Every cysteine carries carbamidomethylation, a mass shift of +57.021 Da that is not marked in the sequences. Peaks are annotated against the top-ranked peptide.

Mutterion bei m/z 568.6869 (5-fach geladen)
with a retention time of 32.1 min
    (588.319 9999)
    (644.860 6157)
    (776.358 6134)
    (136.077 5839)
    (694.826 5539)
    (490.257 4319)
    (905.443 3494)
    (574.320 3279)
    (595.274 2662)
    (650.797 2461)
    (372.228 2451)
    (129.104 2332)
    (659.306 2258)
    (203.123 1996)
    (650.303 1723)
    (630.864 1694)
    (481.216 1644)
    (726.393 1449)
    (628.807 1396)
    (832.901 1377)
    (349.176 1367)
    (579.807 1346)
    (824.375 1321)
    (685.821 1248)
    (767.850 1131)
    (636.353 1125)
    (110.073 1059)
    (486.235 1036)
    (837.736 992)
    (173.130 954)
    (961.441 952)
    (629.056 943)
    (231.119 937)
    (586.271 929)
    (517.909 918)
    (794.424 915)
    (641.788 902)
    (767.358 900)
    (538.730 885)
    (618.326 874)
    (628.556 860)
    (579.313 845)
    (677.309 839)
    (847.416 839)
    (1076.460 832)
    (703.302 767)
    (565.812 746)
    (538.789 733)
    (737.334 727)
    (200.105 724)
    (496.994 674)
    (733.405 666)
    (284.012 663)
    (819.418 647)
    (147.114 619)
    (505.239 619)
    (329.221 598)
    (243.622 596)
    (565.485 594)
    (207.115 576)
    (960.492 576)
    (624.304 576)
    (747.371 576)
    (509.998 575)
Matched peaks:
y1 147.114
y3 349.176
y4 486.235
y4^2 243.622
y7 737.334
y8 824.375
y9 961.441
y9^2 481.216
y10 1076.460
y10^2 538.730
y11^2 595.274
y12^2 659.306
y13^2 694.826
y14^2 776.358
y14^3 517.909
y15^2 832.901
y24^3 837.736
b3 329.221
b8 794.424
b10^2 490.257
b11^2 538.789
b12^2 588.319
b13^2 644.860
b14^2 726.393
y1-18 129.104
y11-18^2 586.271
y12-18^2 650.303
y12-17^2 650.797
y13-18^2 685.821
y14-18^2 767.358
y14-17^2 767.850
b12-18^2 579.313
b12-17^2 579.807
b13-17^2 636.353
int. AQ 200.105
imm H 110.073
imm Y 136.077
Peptide: KSLPSGSHQGPVIYAQLDHSGGHHSDK
Confidence in the match: confident, 99%
PTMs: none; Chemical formula: C122H187N39O40; Precursor mass error: +6.5 ppm; Share of listed intensity explained: 72%; Protein: Myelin protein zero-like protein 1 (MPZL1, O95297); Position in protein: 228-254; Measured neutral mass: 2838.398 Da; Stretches of unproven order: K1-L3, P4-H8, Q9-G10, G21-H23, S25-D26

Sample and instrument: Source organism: Homo sapiens. The fragments were produced by HCD.